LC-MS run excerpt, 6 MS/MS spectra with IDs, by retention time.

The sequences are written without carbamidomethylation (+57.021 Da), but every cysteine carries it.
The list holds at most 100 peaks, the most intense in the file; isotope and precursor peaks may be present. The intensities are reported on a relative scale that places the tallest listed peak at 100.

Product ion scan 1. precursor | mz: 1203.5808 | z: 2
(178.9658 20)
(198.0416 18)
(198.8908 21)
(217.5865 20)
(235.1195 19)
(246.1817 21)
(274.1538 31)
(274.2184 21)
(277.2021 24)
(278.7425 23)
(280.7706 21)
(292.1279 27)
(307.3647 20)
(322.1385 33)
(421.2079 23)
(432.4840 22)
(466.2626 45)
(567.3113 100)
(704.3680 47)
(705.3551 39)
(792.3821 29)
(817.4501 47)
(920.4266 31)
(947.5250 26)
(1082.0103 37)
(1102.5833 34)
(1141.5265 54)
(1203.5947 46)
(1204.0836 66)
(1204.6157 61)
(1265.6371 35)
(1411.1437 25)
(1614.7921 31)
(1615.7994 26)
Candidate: KYQGIDSPHDYGEVLHTGYVK (90%)
Assignments: 235.1195 -> internal PH, 246.1817 -> y2, 274.1538 -> b2-18, 292.1279 -> internal YQ, 322.1385 -> internal TGY, 421.2079 -> internal TGYV, 466.2626 -> y4, 567.3113 -> y5, 704.3680 -> y6, 705.3551 -> b6, 792.3821 -> b7, 817.4501 -> y7, 920.4266 -> b16^2, 1102.5833 -> y10, 1141.5265 -> b10, 1265.6371 -> y11, 1614.7921 -> y14, 1615.7994 -> y14+i

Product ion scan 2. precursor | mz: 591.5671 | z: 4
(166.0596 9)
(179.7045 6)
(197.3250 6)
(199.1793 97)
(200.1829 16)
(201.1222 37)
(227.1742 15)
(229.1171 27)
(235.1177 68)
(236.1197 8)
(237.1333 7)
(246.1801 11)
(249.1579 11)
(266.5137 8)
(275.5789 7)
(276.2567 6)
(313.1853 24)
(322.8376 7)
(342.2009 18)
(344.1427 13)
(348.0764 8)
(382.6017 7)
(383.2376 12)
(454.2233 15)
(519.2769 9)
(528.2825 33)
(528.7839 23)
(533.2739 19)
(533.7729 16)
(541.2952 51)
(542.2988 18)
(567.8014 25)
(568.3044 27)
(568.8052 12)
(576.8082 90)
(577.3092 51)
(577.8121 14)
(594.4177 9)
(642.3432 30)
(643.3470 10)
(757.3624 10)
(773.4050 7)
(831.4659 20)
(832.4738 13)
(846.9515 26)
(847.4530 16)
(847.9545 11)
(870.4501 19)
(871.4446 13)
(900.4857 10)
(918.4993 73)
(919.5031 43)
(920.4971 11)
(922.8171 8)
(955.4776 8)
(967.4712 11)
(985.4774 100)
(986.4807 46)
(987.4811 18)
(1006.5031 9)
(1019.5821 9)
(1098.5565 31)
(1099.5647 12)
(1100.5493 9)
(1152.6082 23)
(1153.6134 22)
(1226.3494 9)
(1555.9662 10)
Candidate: LLDLDTPSKLDPHSSIFTHVK (90%)
Assignments: 199.1793 -> a2, 200.1829 -> a2+i, 201.1222 -> internal SI, 227.1742 -> b2, 229.1171 -> internal LD, 235.1177 -> internal PH, 236.1197 -> internal PH+i, 237.1333 -> internal HV, 246.1801 -> y2, 313.1853 -> internal PSK, 342.2009 -> b3, 344.1427 -> internal DLD, 383.2376 -> y3, 519.2769 -> y9-18^2, 528.2825 -> y9^2, 528.7839 -> y9^2+i, 541.2952 -> internal PSKLD, 542.2988 -> internal PSKLD+i, 567.8014 -> y10-18^2, 568.3044 -> y10-18^2+i, 568.8052 -> y10-18^2+2i, 576.8082 -> y10^2, 577.3092 -> y10^2+i, 577.8121 -> y10^2+2i, 831.4659 -> y7, 832.4738 -> y7+i, 846.9515 -> y15^2, 847.4530 -> y15^2+i, 847.9545 -> y15^2+2i, 900.4857 -> y8-18, 918.4993 -> y8, 919.5031 -> y8+i, 1152.6082 -> y10, 1153.6134 -> y10+i

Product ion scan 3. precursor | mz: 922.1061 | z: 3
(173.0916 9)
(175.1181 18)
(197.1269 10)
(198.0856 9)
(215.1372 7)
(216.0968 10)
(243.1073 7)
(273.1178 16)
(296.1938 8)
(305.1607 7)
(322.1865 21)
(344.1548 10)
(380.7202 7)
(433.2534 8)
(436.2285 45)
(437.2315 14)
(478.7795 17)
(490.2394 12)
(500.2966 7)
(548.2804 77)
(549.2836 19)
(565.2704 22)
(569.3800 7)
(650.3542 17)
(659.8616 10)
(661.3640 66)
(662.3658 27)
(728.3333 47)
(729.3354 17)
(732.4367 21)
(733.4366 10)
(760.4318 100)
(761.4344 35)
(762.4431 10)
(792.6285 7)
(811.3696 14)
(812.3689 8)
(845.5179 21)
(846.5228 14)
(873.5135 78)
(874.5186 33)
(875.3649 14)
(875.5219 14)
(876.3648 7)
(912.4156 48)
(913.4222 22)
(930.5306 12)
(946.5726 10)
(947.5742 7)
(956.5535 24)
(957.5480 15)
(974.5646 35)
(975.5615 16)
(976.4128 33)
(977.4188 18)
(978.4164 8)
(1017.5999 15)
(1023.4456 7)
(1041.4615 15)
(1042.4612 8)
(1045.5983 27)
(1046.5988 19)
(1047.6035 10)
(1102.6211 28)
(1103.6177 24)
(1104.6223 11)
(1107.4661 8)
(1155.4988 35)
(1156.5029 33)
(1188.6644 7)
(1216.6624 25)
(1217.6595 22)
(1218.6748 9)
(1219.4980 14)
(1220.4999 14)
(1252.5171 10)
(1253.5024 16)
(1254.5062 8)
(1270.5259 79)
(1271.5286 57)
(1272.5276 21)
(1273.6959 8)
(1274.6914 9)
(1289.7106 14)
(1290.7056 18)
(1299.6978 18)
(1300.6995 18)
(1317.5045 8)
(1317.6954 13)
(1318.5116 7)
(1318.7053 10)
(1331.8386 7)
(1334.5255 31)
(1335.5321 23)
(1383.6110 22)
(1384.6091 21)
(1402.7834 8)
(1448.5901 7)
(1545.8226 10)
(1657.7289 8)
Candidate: RLYDIVLTAGNTIDNETM(+15.99)YENFR (99%)
Assignments: 173.0916 -> internal TA, 175.1181 -> y1, 197.1269 -> internal LT-18, 198.0856 -> internal NT-18, 215.1372 -> internal LT, 216.0968 -> internal NT, 243.1073 -> internal AGN, 273.1178 -> internal GNT, 305.1607 -> y2-17, 322.1865 -> y2, 344.1548 -> internal TAGN, 380.7202 -> b6^2, 433.2534 -> b3, 436.2285 -> y3, 437.2315 -> y3+i, 478.7795 -> b8-18^2, 548.2804 -> b4, 549.2836 -> b4+i, 565.2704 -> y4, 650.3542 -> b12-18^2, 661.3640 -> b5, 662.3658 -> b5+i, 728.3333 -> y5, 729.3354 -> y5+i, 732.4367 -> a6, 733.4366 -> a6+i, 760.4318 -> b6, 761.4344 -> b6+i, 762.4431 -> b6+2i, 811.3696 -> y6-64, 812.3689 -> y6-64+i, 845.5179 -> a7, 846.5228 -> a7+i, 873.5135 -> b7, 874.5186 -> b7+i, 875.3649 -> y6, 875.5219 -> b7+2i, 876.3648 -> y6+i, 912.4156 -> y7-64, 913.4222 -> y7-64+i, 946.5726 -> a8, 947.5742 -> a8+i, 956.5535 -> b8-18, 974.5646 -> b8, 975.5615 -> b8+i, 976.4128 -> y7, 977.4188 -> y7+i, 978.4164 -> y7+2i, 1017.5999 -> a9, 1041.4615 -> y8-64, 1042.4612 -> y8-64+i, 1045.5983 -> b9, 1046.5988 -> b9+i, 1047.6035 -> b9+2i, 1102.6211 -> b10, 1103.6177 -> b10+i, 1104.6223 -> b10+2i, 1155.4988 -> y9-64, 1156.5029 -> y9-64+i, 1188.6644 -> a11, 1216.6624 -> b11, 1217.6595 -> b11+i, 1219.4980 -> y9, 1220.4999 -> y9+i, 1270.5259 -> y10-64, 1271.5286 -> y10-64+i, 1272.5276 -> y10-64+2i, 1299.6978 -> b12-18, 1300.6995 -> b12-18+i, 1317.5045 -> y10-17, 1318.5116 -> y10-17+i, 1334.5255 -> y10, 1335.5321 -> y10+i, 1383.6110 -> y11-64, 1384.6091 -> y11-64+i, 1545.8226 -> b14

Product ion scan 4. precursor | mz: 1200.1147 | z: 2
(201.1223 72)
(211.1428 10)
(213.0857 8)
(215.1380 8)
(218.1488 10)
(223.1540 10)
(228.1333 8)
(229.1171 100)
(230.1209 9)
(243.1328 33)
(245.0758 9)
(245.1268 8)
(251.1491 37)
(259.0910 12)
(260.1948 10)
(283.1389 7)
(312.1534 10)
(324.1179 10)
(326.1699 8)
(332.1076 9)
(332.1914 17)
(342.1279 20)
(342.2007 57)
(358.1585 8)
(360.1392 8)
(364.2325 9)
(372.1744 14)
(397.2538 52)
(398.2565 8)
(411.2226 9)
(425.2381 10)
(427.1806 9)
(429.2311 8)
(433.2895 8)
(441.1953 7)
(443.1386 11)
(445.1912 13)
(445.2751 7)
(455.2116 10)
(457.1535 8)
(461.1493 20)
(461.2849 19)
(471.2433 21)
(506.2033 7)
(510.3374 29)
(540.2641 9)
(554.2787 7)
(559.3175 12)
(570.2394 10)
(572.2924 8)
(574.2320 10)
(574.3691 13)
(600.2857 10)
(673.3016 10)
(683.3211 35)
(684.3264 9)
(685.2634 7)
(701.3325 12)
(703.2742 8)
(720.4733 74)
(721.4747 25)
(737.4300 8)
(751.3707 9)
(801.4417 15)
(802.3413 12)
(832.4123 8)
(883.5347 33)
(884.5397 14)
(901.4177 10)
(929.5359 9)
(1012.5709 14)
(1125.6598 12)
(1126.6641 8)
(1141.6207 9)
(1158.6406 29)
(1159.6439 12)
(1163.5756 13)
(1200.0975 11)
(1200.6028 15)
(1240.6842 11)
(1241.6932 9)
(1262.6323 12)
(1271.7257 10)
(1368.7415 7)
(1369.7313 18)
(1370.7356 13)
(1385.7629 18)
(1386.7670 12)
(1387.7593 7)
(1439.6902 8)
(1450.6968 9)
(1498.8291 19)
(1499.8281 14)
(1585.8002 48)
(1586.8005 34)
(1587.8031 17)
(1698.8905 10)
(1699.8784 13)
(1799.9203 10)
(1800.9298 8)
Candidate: DLLEETISEEDLEYPIIHLK (90%)
Assignments: 201.1223 -> a2, 211.1428 -> internal PI, 215.1380 -> internal TI, 223.1540 -> internal IH-28, 229.1171 -> b2, 230.1209 -> b2+i, 243.1328 -> internal LE, 245.0758 -> internal ED, 251.1491 -> internal IH, 259.0910 -> internal EE, 260.1948 -> y2, 342.1279 -> internal EET-18, 342.2007 -> b3, 358.1585 -> internal EDL, 360.1392 -> internal EET, 364.2325 -> internal IIH, 372.1744 -> internal LEE, 397.2538 -> y3, 398.2565 -> y3+i, 461.1493 -> internal SEED, 461.2849 -> internal PIIH, 471.2433 -> b4, 510.3374 -> y4, 572.2924 -> a5, 574.3691 -> internal PIIHL, 600.2857 -> b5, 683.3211 -> b6-18, 684.3264 -> b6-18+i, 701.3325 -> b6, 720.4733 -> y6, 721.4747 -> y6+i, 883.5347 -> y7, 884.5397 -> y7+i, 1012.5709 -> y8, 1125.6598 -> y9, 1126.6641 -> y9+i, 1240.6842 -> y10, 1241.6932 -> y10+i, 1369.7313 -> y11, 1370.7356 -> y11+i, 1585.8002 -> y13, 1586.8005 -> y13+i, 1587.8031 -> y13+2i, 1698.8905 -> y14, 1799.9203 -> y15, 1800.9298 -> y15+i
Another precursor seems to contribute: DILSEDEVLNITQKLENLNAK, 2+, precursor 1200.13. Ions: 218.1488 -> y2, 332.1914 -> y3, 429.2311 -> b4, 445.2751 -> y4, 559.3175 -> y5, 673.3016 -> b6, 801.4417 -> y7, 802.3413 -> b7, 929.5359 -> y8, 1158.6406 -> y10, 1271.7257 -> y11, 1385.7629 -> y12

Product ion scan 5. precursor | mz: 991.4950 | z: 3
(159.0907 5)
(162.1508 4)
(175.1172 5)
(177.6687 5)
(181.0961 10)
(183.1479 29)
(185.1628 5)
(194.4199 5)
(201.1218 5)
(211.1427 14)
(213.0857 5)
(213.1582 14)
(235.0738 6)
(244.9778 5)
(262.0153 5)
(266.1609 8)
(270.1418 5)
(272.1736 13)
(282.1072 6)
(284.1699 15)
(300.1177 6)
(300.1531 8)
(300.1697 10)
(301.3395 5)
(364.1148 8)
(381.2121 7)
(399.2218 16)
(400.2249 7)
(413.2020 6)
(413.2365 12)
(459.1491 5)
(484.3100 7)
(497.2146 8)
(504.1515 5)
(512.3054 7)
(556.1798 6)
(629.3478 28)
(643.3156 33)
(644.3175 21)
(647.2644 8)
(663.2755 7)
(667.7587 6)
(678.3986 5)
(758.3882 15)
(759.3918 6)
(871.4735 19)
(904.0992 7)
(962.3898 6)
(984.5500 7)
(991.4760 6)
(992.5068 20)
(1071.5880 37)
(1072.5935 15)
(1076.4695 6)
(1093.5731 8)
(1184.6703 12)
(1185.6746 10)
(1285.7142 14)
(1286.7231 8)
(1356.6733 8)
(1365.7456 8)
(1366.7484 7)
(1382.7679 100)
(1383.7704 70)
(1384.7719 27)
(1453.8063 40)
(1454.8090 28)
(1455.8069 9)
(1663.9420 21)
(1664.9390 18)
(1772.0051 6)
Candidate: LWSEM(+15.99)PDSLSM(+15.99)PIAPTLSLLEGLHFR (99%)
Assignments: 159.0907 -> imm. W, 175.1172 -> y1, 183.1479 -> internal PI-28, 201.1218 -> internal SL, 211.1427 -> internal PI, 213.0857 -> internal PD, 235.0738 -> internal SM(+15.99), 270.1418 -> internal APT, 272.1736 -> a2, 282.1072 -> internal PDS-18, 300.1177 -> internal PDS, 300.1531 -> internal LEG, 300.1697 -> b2, 364.1148 -> internal SEM(+15.99), 399.2218 -> internal PTLS, 400.2249 -> internal PTLS+i, 413.2020 -> internal PDSL, 413.2365 -> internal LLEG, 512.3054 -> internal PTLSL, 629.3478 -> y5, 647.2644 -> internal PDSLSM(+15.99), 663.2755 -> b5, 758.3882 -> y6, 759.3918 -> y6+i, 871.4735 -> y7, 962.3898 -> b8, 984.5500 -> y8, 1071.5880 -> y9, 1072.5935 -> y9+i, 1184.6703 -> y10, 1185.6746 -> y10+i, 1285.7142 -> y11, 1286.7231 -> y11+i, 1365.7456 -> y12-17, 1366.7484 -> y12-17+i, 1382.7679 -> y12, 1383.7704 -> y12+i, 1384.7719 -> y12+2i, 1453.8063 -> y13, 1454.8090 -> y13+i, 1455.8069 -> y13+2i, 1663.9420 -> y15, 1664.9390 -> y15+i

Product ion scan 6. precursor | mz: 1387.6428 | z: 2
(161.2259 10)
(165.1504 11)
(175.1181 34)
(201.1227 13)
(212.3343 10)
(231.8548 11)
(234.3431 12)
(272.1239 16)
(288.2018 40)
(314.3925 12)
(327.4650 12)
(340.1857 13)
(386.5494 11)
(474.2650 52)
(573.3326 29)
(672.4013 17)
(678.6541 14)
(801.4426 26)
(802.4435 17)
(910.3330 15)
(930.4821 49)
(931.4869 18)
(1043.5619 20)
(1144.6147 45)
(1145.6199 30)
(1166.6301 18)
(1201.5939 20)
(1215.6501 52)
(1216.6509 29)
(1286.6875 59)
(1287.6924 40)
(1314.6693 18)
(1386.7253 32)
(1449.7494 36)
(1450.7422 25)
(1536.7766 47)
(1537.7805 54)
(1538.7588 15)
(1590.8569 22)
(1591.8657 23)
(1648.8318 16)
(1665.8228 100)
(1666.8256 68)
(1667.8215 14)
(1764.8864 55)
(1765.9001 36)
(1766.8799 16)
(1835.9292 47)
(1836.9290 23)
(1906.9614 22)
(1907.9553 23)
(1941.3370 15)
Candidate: TVGDM(+15.99)SCTAAVESYAATIEEVVGEIR (99%)
Assignments: 175.1181 -> y1, 201.1227 -> b2, 272.1239 -> internal VGD, 288.2018 -> y2, 474.2650 -> y4, 573.3326 -> y5, 672.4013 -> y6, 801.4426 -> y7, 802.4435 -> y7+i, 930.4821 -> y8, 931.4869 -> y8+i, 1043.5619 -> y9, 1144.6147 -> y10, 1145.6199 -> y10+i, 1215.6501 -> y11, 1216.6509 -> y11+i, 1286.6875 -> y12, 1287.6924 -> y12+i, 1449.7494 -> y13, 1450.7422 -> y13+i, 1536.7766 -> y14, 1537.7805 -> y14+i, 1665.8228 -> y15, 1666.8256 -> y15+i, 1667.8215 -> y15+2i, 1764.8864 -> y16, 1765.9001 -> y16+i, 1835.9292 -> y17, 1836.9290 -> y17+i, 1906.9614 -> y18, 1907.9553 -> y18+i

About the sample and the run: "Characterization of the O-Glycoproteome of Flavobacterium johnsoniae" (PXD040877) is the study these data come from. Species of origin: Flavobacterium johnsoniae UW101. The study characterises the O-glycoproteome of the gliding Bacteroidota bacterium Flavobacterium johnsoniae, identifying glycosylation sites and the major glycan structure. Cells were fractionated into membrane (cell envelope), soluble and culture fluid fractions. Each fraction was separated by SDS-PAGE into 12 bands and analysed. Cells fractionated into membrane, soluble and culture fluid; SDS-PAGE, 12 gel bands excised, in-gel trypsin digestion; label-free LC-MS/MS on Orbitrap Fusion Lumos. Conditions of this sample: strain: UW101; material: soluble fraction; extract: SDS-PAGE gel bands, trypsin digest. The digest was prepared with trypsin. The instrument was Orbitrap Fusion Lumos.